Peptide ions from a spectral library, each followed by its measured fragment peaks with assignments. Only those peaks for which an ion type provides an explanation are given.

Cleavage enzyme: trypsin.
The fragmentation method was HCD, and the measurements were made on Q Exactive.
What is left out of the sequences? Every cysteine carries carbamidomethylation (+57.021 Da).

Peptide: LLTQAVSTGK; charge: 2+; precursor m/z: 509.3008
-----
86.0970=9999 <immonium L/I>
199.1803=9394 <a2>
791.4243=8700 <y8>
227.1751=4296 <b2>
562.3195=3796 <y6>
500.2959=3374 <prec-H2O++>
74.0608=2167 <immonium T>
392.2143=2082 <y4>
690.3759=1957 <y7>
443.7526=1794 <y9-H2O++>
101.0714=1581 <immonium Q>
491.2815=1545 <y5>
84.0450=1514 <immonium Q-NH3>
230.1136=1479 <int. TQ>
72.0816=1317 <immonium V>
396.2183=1221 <y8++>
387.2116=1119 <y8-H2O++>
673.3558=922 <y7-NH3>
904.5060=888 <y9>
328.2233=813 <b3>
305.1817=746 <y3>
129.1025=708 <y1-H2O>
215.1382=600 <int. LT>
204.1338=568 <y2>
387.7056=541 <y8-NH3++>
84.0812=496 <immonium K-NH3>
147.1126=476 <y1>
301.1500=473 <int. TQA>
-----
Match confidence: 99%

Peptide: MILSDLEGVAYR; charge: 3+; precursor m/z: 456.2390
-----
565.3082=9999 <y5>
409.2188=9252 <y3>
102.0553=4702 <immonium E>
217.1366=3933 <a2>
245.1315=3232 <b2>
175.1187=2654 <y1>
560.2743=2627 <b5>
129.1022=2536 <int. GV-CO>
694.3505=2414 <y6>
338.1817=2168 <y2>
316.1499=1815 <int. LSD>
508.2874=1554 <y4>
676.3400=1472 <y6-H2O>
358.2152=1057 <b3>
542.2601=1049 <b5-H2O>
673.3584=901 <b6>
104.0530=796 <immonium M>
201.1230=787 <int. LS>
136.0755=779 <immonium Y>
298.1391=735 <int. LSD-H2O>
321.1555=717 <y2-NH3>
228.1344=678 <int. GVA>
157.0967=655 <int. GV>
392.1929=631 <y3-NH3>
429.2344=583 <int. ILSD>
207.1127=523 <int. AY-CO>
199.1806=482 <int. IL-CO>
158.0920=447 <y1-NH3>
243.1332=435 <int. LE>
645.3613=407 <a6>
215.1381=378 <int. LE-CO>
227.1748=377 <int. IL>
1009.4979=373 <y9>
655.3464=359 <b6-H2O>
235.1066=356 <int. AY>
229.1173=355 <int. DL>
173.1291=339 <int. LS-CO>
254.6474=321 <y4++>
183.1124=314 <int. LS-H2O>
-----
Match confidence: 99%

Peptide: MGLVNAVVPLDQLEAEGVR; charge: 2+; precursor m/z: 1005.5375
-----
1226.6360=9999 <y11>
1325.7042=4043 <y12>
1424.7766=1904 <y13>
302.1526=1367 <b3>
685.3702=1301 <b7>
586.3013=1211 <b6>
569.2731=1204 <b6-NH3>
668.3445=1204 <b7-NH3>
1609.8544=1097 <y15>
285.1552=793 <int. VNA>
1495.8069=673 <y14>
901.4722=663 <y8>
784.4382=607 <b8>
498.2361=557 <b5-NH3>
384.2250=536 <int. GLVN>
175.1187=499 <y1>
401.2206=497 <b4>
373.2277=468 <a4>
767.4116=436 <b8-NH3>
531.2899=408 <y5>
331.2078=362 <y3>
189.0691=331 <b2>
1016.4934=275 <y9>
242.1496=274 <int. QL>
515.2644=264 <b5>
558.3102=254 <a6>
-----
Match confidence: 99%